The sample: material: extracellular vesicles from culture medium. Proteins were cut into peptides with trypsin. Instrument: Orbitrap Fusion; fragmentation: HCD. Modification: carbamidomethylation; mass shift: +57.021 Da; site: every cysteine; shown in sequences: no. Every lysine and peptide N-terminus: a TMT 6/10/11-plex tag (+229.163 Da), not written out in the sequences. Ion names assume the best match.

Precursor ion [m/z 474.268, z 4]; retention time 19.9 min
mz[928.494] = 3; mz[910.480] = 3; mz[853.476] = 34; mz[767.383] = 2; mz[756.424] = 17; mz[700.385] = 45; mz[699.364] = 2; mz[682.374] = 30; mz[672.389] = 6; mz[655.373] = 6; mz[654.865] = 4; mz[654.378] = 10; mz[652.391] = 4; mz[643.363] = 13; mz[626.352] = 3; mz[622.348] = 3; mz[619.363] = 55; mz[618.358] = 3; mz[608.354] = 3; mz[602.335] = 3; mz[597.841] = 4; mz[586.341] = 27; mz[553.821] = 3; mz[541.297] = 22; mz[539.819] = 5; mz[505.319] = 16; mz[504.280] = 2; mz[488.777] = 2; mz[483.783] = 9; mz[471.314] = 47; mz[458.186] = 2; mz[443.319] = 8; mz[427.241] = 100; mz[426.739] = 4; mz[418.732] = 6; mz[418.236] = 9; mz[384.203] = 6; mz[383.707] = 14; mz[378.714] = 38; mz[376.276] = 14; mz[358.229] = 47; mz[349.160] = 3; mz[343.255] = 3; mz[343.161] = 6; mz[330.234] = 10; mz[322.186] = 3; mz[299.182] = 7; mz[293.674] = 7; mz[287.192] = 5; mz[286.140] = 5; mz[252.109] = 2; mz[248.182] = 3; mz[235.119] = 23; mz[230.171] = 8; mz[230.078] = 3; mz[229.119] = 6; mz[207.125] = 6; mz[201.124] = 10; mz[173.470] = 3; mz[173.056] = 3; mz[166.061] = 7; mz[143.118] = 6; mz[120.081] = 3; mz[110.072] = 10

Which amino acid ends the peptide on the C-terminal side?
K, lysine.

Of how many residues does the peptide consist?
The peptide is 14 residues long.

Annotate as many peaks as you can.
y1 at 376.276 | y2 at 505.319 | y3 at 619.363 | y4 at 756.424 | y4++ at 378.714 | y5 at 853.476 | y5++ at 427.241 | y6++ at 483.783 | y7++ at 541.297 | y8++ at 597.841 | y9++ at 626.352 | y10++ at 654.865 | b1 at 287.192 | b2 at 358.229 | b3 at 471.314 | b4 at 586.341 | b5 at 643.363 | b6 at 700.385 | b8 at 928.494 | y3-NH3 at 602.335 | y5-H2O++ at 418.236 | y5-NH3++ at 418.732 | b6-H2O at 682.374 | b8-H2O at 910.480 | a2 at 330.234 | a3 at 443.319 | a6 at 672.389 | DG internal at 173.056 | LD-CO internal at 201.124 | PH-CO internal at 207.125 | LD internal at 229.119 | DGG internal at 230.078 | PH internal at 235.119 | HN internal at 252.109 | LDG internal at 286.140 | LDGG internal at 343.161 | PHN internal at 349.160 | immonium H at 110.072 | whole tag at 230.171

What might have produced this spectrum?
GALDGGLDIPHNEK - secure

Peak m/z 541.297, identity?
The signal at m/z 541.297 is annotated y7++: the last 7 residues (DIPHNEK), charge 2+.

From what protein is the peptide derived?
Large ribosomal subunit protein uL18 C-terminal eukaryotes domain-containing protein (CHLRE_14g621450v5, A8HP55), residues 165 to 178.